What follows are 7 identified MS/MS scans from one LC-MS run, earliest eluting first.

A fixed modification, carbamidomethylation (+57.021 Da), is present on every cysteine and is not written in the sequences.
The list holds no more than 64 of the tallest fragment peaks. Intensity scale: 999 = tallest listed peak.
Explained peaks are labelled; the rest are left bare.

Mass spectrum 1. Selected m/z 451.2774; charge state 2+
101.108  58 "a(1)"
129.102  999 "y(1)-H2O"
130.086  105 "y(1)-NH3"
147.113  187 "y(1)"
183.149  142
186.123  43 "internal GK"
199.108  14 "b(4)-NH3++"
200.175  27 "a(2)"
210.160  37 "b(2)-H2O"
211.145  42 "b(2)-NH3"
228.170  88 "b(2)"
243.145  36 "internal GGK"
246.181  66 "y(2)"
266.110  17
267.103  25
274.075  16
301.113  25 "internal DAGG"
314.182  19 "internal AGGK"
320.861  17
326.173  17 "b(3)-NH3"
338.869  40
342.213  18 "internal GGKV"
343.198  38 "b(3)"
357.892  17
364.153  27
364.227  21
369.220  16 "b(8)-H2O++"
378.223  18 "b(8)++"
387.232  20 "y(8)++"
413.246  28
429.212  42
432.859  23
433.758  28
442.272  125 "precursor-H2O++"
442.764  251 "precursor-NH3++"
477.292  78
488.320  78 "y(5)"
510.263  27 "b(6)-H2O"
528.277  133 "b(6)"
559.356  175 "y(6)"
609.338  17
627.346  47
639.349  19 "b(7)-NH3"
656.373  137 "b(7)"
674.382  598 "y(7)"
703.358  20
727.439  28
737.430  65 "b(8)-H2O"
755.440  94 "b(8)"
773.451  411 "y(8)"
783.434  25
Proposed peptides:
1. KVDAGGKVK [99%]
Mods: none; Chemical formula: C39H72N12O12; Mass error: +1.1 ppm; Bonds covered: 7 of 8; Species: Homo sapiens; Precursor neutral mass: 900.540 Da; Residues the ladder does not order: none

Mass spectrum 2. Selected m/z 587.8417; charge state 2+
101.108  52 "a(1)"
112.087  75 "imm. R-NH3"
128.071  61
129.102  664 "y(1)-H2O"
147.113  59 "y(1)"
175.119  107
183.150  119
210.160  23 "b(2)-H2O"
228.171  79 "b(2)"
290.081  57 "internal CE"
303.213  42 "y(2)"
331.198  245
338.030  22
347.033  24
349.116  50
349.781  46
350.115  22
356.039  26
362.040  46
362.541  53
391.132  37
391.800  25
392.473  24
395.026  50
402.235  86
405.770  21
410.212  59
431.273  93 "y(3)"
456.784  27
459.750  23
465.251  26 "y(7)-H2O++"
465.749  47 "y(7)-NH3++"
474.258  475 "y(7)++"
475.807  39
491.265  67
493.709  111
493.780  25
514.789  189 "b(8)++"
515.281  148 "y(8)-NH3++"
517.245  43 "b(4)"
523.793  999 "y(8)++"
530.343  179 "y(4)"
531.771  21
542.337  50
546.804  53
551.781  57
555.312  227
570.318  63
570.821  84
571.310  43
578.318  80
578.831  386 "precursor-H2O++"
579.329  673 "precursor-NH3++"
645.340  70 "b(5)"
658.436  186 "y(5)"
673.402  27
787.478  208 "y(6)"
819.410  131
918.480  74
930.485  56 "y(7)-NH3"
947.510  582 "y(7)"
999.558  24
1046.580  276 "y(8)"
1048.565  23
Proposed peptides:
1. KVCEKVQRK [99%]
Mods: only the fixed ones; Chemical formula: C49H91N17O14S; Mass error: +3.1 ppm; Bonds covered: 8 of 8; Precursor neutral mass: 1173.669 Da; Residues the ladder does not order: none

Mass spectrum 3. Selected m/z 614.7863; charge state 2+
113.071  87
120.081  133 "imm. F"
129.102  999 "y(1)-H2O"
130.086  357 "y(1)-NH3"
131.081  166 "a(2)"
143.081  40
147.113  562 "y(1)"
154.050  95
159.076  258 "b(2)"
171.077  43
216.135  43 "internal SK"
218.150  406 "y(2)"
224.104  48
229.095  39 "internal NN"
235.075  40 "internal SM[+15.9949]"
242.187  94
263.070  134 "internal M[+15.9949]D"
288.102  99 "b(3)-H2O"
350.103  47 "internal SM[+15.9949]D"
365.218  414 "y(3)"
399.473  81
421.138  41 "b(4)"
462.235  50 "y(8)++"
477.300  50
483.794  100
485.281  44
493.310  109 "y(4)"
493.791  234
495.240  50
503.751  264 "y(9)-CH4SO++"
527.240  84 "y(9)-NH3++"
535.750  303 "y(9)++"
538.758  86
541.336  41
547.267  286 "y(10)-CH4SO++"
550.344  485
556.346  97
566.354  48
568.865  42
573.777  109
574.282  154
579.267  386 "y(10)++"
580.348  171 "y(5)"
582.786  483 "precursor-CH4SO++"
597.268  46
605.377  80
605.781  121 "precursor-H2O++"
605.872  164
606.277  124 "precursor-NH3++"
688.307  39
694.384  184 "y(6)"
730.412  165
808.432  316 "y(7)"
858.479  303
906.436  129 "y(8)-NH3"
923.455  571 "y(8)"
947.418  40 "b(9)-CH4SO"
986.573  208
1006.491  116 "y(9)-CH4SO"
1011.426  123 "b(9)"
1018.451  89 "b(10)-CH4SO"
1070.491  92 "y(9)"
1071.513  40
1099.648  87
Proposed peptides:
1. ASM[+15.9949]DNNSKFAK [99%]
Mods: oxidation on M3; Chemical formula: C50H81N15O19S; Mass error: +2.2 ppm; Bonds covered: 10 of 10; Species: Homo sapiens; Precursor neutral mass: 1227.558 Da; Residues the ladder does not order: none

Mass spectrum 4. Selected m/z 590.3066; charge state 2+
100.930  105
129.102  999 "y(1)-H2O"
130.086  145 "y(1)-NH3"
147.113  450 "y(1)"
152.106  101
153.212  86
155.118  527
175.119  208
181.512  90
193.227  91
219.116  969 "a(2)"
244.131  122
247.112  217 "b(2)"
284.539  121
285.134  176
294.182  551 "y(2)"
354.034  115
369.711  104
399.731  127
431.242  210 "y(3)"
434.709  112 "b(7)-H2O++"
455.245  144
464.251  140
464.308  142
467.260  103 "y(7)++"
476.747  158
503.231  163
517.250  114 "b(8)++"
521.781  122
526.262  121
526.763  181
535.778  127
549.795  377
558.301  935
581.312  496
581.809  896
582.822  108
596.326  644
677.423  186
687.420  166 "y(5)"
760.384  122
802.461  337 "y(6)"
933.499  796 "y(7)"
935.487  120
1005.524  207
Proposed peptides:
1. M[+15.9949]VMDKKHFK [99%]
Mods: oxidation on M1; Chemical formula: C52H86N14O13S2; Mass error: +3.9 ppm; Bonds covered: 6 of 8; Species: Homo sapiens; Precursor neutral mass: 1178.599 Da; Residues the ladder does not order: M1-V2

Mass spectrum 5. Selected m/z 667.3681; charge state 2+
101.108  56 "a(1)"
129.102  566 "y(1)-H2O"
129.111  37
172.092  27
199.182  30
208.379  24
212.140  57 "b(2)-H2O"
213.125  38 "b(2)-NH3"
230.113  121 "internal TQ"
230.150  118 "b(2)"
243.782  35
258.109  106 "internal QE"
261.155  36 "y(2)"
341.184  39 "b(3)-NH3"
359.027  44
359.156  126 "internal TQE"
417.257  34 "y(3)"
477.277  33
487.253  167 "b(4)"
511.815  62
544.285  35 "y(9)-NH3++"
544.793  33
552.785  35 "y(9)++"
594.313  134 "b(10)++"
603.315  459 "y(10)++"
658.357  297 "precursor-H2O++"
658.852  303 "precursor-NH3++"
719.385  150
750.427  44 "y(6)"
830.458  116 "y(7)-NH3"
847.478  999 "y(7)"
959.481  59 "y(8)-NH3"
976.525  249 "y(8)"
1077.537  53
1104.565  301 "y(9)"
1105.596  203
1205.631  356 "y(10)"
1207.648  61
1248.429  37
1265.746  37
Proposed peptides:
1. KTQEPFSVRNK [99%]
Mods: none; Chemical formula: C58H96N18O18; Mass error: +5.0 ppm; Bonds covered: 8 of 10; Species: Homo sapiens; Precursor neutral mass: 1332.722 Da; Residues the ladder does not order: F6-V8

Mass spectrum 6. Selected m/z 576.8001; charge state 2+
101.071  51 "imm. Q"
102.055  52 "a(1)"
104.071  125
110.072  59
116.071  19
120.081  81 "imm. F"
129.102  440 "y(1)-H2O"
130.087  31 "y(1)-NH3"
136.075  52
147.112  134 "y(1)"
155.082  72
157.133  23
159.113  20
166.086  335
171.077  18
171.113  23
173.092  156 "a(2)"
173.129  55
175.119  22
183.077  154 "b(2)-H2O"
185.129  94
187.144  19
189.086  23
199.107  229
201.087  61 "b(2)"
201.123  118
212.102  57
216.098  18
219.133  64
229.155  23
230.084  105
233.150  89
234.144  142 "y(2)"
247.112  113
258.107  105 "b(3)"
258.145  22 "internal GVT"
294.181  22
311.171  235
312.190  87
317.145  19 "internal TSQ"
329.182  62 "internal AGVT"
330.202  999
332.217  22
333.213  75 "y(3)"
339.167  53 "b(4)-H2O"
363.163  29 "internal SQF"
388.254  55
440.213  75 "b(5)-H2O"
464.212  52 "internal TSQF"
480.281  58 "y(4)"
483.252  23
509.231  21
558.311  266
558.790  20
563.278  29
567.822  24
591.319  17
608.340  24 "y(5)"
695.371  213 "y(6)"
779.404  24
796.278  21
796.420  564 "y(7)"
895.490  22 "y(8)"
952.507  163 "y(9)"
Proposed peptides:
1. EAGVTSQFVSK [99%]
Mods: none; Chemical formula: C50H81N13O18; Mass error: +2.9 ppm; Bonds covered: 9 of 10; Species: Homo sapiens; Precursor neutral mass: 1151.586 Da; Residues the ladder does not order: E1-A2

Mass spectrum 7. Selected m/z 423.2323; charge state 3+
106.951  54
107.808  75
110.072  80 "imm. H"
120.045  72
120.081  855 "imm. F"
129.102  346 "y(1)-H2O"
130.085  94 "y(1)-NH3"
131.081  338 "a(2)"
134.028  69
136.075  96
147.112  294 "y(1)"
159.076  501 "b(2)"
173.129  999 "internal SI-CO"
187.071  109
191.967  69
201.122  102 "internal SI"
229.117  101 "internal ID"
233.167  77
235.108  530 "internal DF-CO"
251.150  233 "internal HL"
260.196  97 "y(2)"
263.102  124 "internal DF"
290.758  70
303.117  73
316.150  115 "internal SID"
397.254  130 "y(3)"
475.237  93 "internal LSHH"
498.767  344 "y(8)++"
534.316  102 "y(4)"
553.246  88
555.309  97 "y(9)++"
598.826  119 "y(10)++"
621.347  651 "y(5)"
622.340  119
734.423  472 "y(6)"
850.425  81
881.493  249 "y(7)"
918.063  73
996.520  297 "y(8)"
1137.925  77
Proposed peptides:
1. ASIDFLSHHLK [99%]
Mods: none; Chemical formula: C58H90N16O16; Mass error: +2.4 ppm; Bonds covered: 10 of 10; Species: Homo sapiens; Precursor neutral mass: 1266.675 Da; Residues the ladder does not order: none

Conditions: The sample under study is from Homo sapiens. Sample details: strain: SUP-B15; material: cells; extract: HLA class I bound peptides (immunoprecipitation); method: Q Exactive. The peptide ions were fragmented by HCD.